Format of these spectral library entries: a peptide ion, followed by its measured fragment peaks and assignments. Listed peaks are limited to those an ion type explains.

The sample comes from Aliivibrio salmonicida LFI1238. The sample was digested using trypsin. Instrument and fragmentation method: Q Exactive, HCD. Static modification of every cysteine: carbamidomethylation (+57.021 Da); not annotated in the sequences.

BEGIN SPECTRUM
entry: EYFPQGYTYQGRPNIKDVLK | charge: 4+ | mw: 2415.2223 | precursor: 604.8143
mz;int;label
260.1967;21;y_2
265.1181;100;a_2
275.1025;16;b_2-H2O
283.1403;18;internal-PQG
293.1130;46;b_2
359.2650;17;y_3
474.2937;11;y_4
570.3494;17;y_10 2+
625.8673;8;y_11-NH3 2+
634.3771;21;y_11 2+
659.6895;24;y_17 3+
715.9090;20;y_12 2+
766.4337;24;y_13 2+
867.9662;8;y_15-NH3 2+
876.4745;40;y_15 2+
931.9935;11;y_16-NH3 2+
940.5054;12;y_16 2+
END SPECTRUM
Confidence: confident, 99%

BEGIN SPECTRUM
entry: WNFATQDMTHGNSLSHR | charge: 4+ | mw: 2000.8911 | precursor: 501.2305
mz;int;label
159.0916;100;immonium W
175.1189;46;y_1
191.1177;22;internal-FA-CO
195.0876;11;internal-HG
212.1029;7;internal-TQ-H2O
219.1125;10;internal-FA
225.0978;8;internal-SH
230.1133;10;internal-TQ
234.1235;22;internal-NF-CO
239.1136;12;internal-TH
244.0930;7;internal-QD
262.1180;7;internal-NF
284.1028;51;b_2-NH3
301.1293;25;b_2
312.1774;16;y_2
333.1555;7;internal-NFA
345.1403;9;internal-TQD
399.2087;64;y_3
431.1710;17;b_3-NH3
448.1974;10;b_3
454.2283;48;y_8 2+
485.1834;7;internal-DMTH
504.7516;18;y_9 2+
512.2936;10;y_4
570.2720;16;y_10 2+
599.3260;14;y_5
618.7811;7;y_11-H2O 2+
627.7856;35;y_11 2+
683.3016;30;y_12-NH3 2+
691.8145;7;y_12 2+
713.3682;16;y_6
742.3375;17;y_13 2+
753.3663;8;y_7-NH3
770.3898;74;y_7
777.8559;9;y_14 2+
907.4470;24;y_8
1008.4954;13;y_9
END SPECTRUM
Confidence: confident, 99%

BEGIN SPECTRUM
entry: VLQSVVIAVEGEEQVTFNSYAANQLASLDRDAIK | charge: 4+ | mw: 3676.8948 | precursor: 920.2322
mz;int;label
258.1081;18;internal-EQ
268.1653;26;internal-SVV-H2O
284.1968;16;internal-VIA
286.1759;24;internal-SVV
298.1029;16;internal-EGE-H2O
316.1133;15;internal-EGE
331.2338;17;y_3
341.2180;20;b_3
357.1771;11;internal-EQV
383.2655;11;internal-VVIA
399.2601;10;internal-SVVI
410.2398;25;b_4-H2O
428.2506;16;b_4
509.3085;29;b_5-H2O
527.3194;22;b_5
602.3623;25;y_5
608.3762;9;b_6-H2O
626.3865;21;b_6
739.4701;12;b_7
810.5086;14;b_8
868.4517;22;y_16 2+
917.5101;20;y_8
925.4736;36;y_17 2+
988.5442;19;y_9
999.0076;27;y_18 2+
999.5078;44;y_18 2+ M+1
1041.0215;18;y_19-NH3 2+
1049.5319;100;y_19 2+
1099.0632;36;y_20 2+
1101.6338;13;y_10
1154.5796;12;y_21-NH3 2+
1155.0841;22;y_21-NH3 2+ M+1
1320.6501;16;y_24 2+
1343.7311;15;y_12
1414.7634;16;y_13
1485.7998;19;y_14
END SPECTRUM
Confidence: confident, 99%

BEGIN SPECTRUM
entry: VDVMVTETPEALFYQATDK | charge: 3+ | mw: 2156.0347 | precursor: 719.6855
mz;int;label
157.1335;15;internal-AL-CO
173.1284;11;internal-VT-CO
181.0970;12;internal-TP-H2O
183.1127;10;internal-VT-H2O
185.1284;12;internal-AL
187.1076;22;a_2
199.1077;40;internal-TP
201.1232;28;internal-VT
203.1027;11;internal-TE-CO
203.1211;24;internal-VM-CO
213.0869;12;internal-TE-H2O
215.1025;56;b_2
227.1025;56;internal-PE
231.0974;26;internal-TE
231.1160;29;internal-VM
262.1394;25;y_2
283.1437;22;internal-FY-CO
292.1289;21;internal-YQ
298.1396;57;internal-PEA
311.1387;10;internal-FY
314.1706;77;b_3
332.1450;17;internal-TET
346.1427;29;internal-DVM
363.1873;33;y_3
411.2236;14;internal-PEAL
416.2138;12;y_4-H2O
434.2242;49;y_4
445.2117;47;b_4
544.2782;28;b_5
545.2512;18;y_5-NH3
562.2836;35;y_5
641.8196;18;y_11 2+
725.3454;96;y_6
872.4139;100;y_7
875.4190;13;b_8
985.4991;39;y_8
1056.5358;36;y_9
1185.5781;14;y_10
1282.6311;41;y_11
END SPECTRUM
Confidence: confident, 99%

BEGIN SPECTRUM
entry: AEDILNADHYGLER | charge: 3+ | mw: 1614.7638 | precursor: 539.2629
mz;int;label
136.0757;62;immonium Y
158.0924;12;y_1-NH3
159.0764;16;internal-AD-CO
173.0920;100;a_2
175.1189;50;y_1
186.0871;7;internal-NA
187.0715;6;internal-AD
200.1390;8;internal-LN-CO
201.0869;58;b_2
201.1233;69;internal-DI-CO
227.0664;7;internal-ED-H2O
228.1342;19;internal-LN
229.1182;30;internal-DI
245.0768;17;internal-ED
316.1137;39;b_3
387.6978;19;y_6 2+
445.2129;9;y_7 2+
474.2663;29;y_4
480.7305;7;y_8 2+
585.7824;7;y_10-NH3 2+
586.2842;9;y_10-NH3 2+ M+1
594.2932;29;y_10 2+
637.3298;31;y_5
708.3482;9;y_12 2+
774.3876;34;y_6
889.4153;18;y_7
960.4509;19;y_8
1074.4963;27;y_9
1187.5826;7;y_10
1188.5830;8;y_10 M+1
END SPECTRUM
Confidence: confident, 99%